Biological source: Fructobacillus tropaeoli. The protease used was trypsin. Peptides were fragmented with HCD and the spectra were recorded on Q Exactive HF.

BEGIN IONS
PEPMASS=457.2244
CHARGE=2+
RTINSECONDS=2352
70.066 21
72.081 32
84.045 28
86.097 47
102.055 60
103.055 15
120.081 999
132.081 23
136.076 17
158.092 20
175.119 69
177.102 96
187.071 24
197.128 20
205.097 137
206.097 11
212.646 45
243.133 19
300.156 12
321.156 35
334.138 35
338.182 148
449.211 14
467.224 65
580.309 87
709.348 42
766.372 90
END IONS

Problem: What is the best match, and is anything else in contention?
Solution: FGELEYR
Conf.: 0.99

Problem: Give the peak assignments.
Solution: 84.05: imm(E-H2O), 86.10: imm(L/I), 102.06: imm(E), 120.08: imm(F), 136.08: imm(Y), 158.09: y1-NH3, 175.12: y1, 177.10: a2, 187.07: internal-GE, 205.10: b2, 243.13: internal-EL, 300.16: internal-GEL, 321.16: y2-NH3, 334.14: b3, 338.18: y2, 449.21: y3-H2O, 467.22: y3, 580.31: y4, 709.35: y5, 766.37: y6

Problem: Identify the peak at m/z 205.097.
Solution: m/z 205.097 is b2: the first 2 residues (FG), charge 1+.